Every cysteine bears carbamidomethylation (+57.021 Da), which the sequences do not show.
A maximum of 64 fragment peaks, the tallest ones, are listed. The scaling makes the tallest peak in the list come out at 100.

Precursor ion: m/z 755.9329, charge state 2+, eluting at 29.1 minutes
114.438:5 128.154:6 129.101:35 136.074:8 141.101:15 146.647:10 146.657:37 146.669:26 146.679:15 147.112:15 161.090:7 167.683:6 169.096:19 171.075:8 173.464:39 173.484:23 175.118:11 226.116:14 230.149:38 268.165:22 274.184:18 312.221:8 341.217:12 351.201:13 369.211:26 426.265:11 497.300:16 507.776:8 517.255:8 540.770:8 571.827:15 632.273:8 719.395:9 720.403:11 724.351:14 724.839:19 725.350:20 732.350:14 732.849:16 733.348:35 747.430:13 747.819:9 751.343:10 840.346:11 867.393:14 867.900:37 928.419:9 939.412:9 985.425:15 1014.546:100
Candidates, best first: {"APVTKPQAATASLQK": "fairly confident"}
PTMs: none
Elemental formula: C66H115N19O21
Monoisotopic mass: 1509.8515 Da
Mass error: -0.2 ppm
Intensity explained: 38%
Peak annotations:
y1 147.112
y10 1014.546
y10++ 507.776
y11++ 571.827
y14++ 720.403
b2 169.096
b3 268.165
b4 369.211
b5 497.300
y1-H2O 129.101
b4-H2O 351.201
a2 141.101
a4 341.217
precursor-NH3++ 747.430
int PVTK 426.265

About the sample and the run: The sample under study is from Labeo rohita. Proteomic comparison of intestine tissue of Labeo rohita (rohu) infected with Aeromonas hydrophila versus PBS-injected controls, sampled 48 hours after challenge. Label-free discovery proteomics on four pooled samples per group, with targeted SRM validation. Recorded for this sample: material: intestine tissue; treatment: vehicle (PBS injection); time: 48 hours post infection. The digesting enzyme was trypsin. Which instrument and fragmentation? Orbitrap Fusion and HCD.